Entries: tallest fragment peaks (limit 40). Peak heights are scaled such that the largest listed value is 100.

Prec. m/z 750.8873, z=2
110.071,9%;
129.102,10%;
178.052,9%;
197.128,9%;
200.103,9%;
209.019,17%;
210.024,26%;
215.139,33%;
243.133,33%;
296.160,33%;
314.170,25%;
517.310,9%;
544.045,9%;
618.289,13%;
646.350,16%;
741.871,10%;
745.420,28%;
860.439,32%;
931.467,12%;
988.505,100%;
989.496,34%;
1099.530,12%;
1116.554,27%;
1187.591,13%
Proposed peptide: ELAAQGADVE[Carbamidomethyl]ATIR, probability 30%; alternatively something unlisted, probability 70%
Peak identities: 646.350 (y5) | 745.420 (y6) | 860.439 (y7) | 931.467 (y8) | 988.505 (y9) | 1116.554 (y10) | 1187.591 (y11) | 243.133 (b2) | 314.170 (b3) | 1099.530 (y10-NH3) | 296.160 (b3-H2O) | 215.139 (a2) | 741.871 (p-H2O 2+) | 200.103 (int. AQ)

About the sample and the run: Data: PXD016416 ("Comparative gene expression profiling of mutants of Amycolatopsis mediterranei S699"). The sample derives from Amycolatopsis mediterranei S699. Sample details: material: cells. Peptides were produced with trypsin as the protease. The instrument was Q Exactive.